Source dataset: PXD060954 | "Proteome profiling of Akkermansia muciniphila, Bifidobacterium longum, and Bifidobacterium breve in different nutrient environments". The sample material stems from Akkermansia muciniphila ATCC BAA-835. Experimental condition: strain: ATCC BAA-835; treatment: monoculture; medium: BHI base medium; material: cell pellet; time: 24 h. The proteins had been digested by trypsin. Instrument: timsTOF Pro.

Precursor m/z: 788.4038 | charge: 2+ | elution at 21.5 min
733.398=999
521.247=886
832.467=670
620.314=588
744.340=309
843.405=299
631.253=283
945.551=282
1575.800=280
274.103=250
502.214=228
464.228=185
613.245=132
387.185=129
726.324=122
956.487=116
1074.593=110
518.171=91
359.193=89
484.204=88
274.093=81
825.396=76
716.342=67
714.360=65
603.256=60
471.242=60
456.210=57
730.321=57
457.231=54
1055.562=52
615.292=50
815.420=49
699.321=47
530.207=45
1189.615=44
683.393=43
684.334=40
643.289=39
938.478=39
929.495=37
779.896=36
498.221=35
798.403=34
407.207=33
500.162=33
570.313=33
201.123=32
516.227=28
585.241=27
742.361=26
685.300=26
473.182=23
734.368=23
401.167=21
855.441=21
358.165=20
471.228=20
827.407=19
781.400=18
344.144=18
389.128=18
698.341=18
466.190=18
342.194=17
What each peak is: y3 +MTR 407.21, y4 +G 464.23, y5 +G 521.25, y6 +V 620.31, y7 +L 733.40, y8 +V 832.47, y9 +L 945.55, y10 +E 1074.59, y11 +D 1189.62, b3 +TGD 274.10, b4 +I 387.19, b5 +D 502.21, b6 +E 631.25, b7 +L 744.34, b8 +V 843.41, b9 +L 956.49, b10 +V 1055.56, b5-H2O 484.20, b6-H2O 613.25, b7-H2O 726.32, b8-H2O 825.40, b9-H2O 938.48, a4 359.19, a6 603.26, a7 716.34, prec-NH3^2+ 779.90, prec 1575.80, int. DID 344.14, int. GDID 401.17, int. DELV 457.23, int. IDEL 471.24, int. DIDE 473.18
Candidate peptides:
* TGDIDELVLVGGMTR (0.99)
Monoisotopic mass: 1574.7974 Da | Error: -2.8 ppm | Cleavages seen: 10 of 14 | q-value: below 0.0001 | From protein: Chaperone protein DnaK (dnaK, B2UKV6) | Precursor neutral mass: 1574.793 Da